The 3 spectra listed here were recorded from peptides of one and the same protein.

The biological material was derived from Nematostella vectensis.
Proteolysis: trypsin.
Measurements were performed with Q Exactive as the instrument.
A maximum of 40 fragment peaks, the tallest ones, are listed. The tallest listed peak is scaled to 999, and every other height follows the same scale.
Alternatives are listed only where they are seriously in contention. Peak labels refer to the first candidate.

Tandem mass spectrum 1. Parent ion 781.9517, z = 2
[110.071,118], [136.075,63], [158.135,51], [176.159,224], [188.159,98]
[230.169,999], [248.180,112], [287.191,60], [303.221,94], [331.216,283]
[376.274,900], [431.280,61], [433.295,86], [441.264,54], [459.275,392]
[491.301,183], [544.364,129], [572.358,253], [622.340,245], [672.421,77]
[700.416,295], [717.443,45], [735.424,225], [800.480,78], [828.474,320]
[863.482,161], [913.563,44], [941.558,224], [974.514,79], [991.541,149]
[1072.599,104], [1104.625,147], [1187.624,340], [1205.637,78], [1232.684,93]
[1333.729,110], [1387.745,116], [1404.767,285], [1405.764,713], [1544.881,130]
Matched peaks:
y1	376.274
y2	491.301
y3	622.340
y4	735.424
y5	863.482
y6	991.541
y7	1104.625
y8	1232.684
b1	331.216
b2	459.275
b3	572.358
b4	700.416
b5	828.474
b6	941.558
b7	1072.599
b8	1187.624
y6-NH3	974.514
b2-H2O	441.264
a1	303.221
a2	431.280
a3	544.364
a4	672.421
a5	800.480
a6	913.563
intact tag	230.169
Top hit: (+229.16)-TQLQQLMDK(+229.16)
How sure: high, 99%

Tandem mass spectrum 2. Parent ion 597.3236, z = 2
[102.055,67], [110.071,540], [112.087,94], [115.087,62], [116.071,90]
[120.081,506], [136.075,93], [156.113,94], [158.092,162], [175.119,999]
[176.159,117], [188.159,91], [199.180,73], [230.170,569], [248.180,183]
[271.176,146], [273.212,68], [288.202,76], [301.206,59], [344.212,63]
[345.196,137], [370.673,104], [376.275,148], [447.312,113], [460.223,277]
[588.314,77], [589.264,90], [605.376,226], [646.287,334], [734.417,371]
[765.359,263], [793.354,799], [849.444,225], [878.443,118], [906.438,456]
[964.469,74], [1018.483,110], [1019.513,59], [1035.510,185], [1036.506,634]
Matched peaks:
y1	175.119
y2	288.202
y5	605.376
y6	734.417
y7	849.444
b1	345.196
b2	460.223
b3	589.264
b4	646.287
b5	793.354
b6	906.438
b7	1019.513
y1-NH3	158.092
y2-NH3	271.176
a5	765.359
a6	878.443
precursor-H2O++	588.314
Imm-E	102.055
Imm-R-NH3	112.087
Imm-F	120.081
intact tag	230.170
Top hit: (+229.16)-DDEGFLIR
How sure: high, 99%

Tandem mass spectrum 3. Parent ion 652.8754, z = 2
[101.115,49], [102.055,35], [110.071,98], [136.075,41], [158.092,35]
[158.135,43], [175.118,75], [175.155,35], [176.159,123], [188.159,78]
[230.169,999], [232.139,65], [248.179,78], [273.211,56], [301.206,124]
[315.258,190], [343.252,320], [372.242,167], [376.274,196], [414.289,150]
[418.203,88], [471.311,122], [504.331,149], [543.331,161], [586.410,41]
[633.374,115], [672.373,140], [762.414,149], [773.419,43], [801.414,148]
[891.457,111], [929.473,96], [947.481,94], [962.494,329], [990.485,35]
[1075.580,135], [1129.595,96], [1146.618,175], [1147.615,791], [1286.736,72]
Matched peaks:
y1	376.274
y2	504.331
y3	633.374
y4	762.414
y5	891.457
y6	962.494
b1	343.252
b2	414.289
b3	543.331
b4	672.373
b5	801.414
b6	929.473
a1	315.258
a5	773.419
Imm-E	102.055
intact tag	230.169
Top hit: (+229.16)-LAEEEQK(+229.16)
How sure: high, 99%

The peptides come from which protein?
Uncharacterized protein (NEMVEDRAFT_v1g171362, A7SJR5).

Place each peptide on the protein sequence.
DDEGFLIR (543-550), TQLQQLMDK (629-637), LAEEEQK (972-978).

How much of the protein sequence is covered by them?
2% of the sequence (24 out of 1227 residues).